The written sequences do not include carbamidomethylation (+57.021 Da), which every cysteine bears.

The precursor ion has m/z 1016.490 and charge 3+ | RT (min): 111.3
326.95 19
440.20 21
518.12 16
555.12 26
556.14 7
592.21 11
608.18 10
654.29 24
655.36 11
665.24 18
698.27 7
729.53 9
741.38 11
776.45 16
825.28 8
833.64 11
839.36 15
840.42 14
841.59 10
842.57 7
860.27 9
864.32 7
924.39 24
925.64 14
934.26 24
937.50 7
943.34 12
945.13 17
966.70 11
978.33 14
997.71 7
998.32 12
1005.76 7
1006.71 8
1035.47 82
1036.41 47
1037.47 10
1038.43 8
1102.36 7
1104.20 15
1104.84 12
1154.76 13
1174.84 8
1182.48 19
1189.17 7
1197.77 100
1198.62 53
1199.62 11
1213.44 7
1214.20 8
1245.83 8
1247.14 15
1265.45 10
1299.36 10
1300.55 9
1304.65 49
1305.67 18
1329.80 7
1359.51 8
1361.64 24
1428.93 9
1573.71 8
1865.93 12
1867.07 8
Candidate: [Acetyl]-ANVLDVSTDDNLQYQFFPVSSGSVQFK (99%)
Modified residues: acetylation on the N-terminus
Matched intensity: 58%
Neutral mass: 3046.448 Da
Order not shown by the fragments: A1-V3, T8-Y14, P18-V19, S23-K27
Assignments: 608.18 (y5) | 665.24 (y6) | 839.36 (y8) | 1035.47 (y10) | 518.12 (y10++) | 1182.48 (y11) | 592.21 (y11++) | 729.53 (y13++) | 1197.77 (y21++) | 1247.14 (y22++) | 1304.65 (y23++) | 1361.64 (y24++) | 326.95 (b3) | 440.20 (b4) | 555.12 (b5) | 654.29 (b6) | 741.38 (b7) | 860.27 (b15++) | 1006.71 (b17++) | 1104.84 (b19++) | 825.28 (b8-NH3) | 1573.71 (b14-NH3) | 924.39 (b16-H2O++) | 556.14 (b5 isotope) | 655.36 (b6 isotope) | 1036.41 (y10 isotope)

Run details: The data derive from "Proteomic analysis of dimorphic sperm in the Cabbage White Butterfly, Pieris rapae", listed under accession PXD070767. Species of origin: Pieris rapae rapae. The study characterizes the sperm proteome of the Cabbage White butterfly, comparing fertilizing eupyrene sperm with anucleate apyrene sperm. Sperm morphs were separated by panning from wild-caught adult males, pooled three males per biological replicate (six per morph), and analyzed label-free with technical replicates. Sample details: health: wild-caught adult male. The digest was prepared with trypsin. Spectra from Orbitrap Fusion Lumos, fragmentation method CID. Fragment tolerance: 0.5 m/z.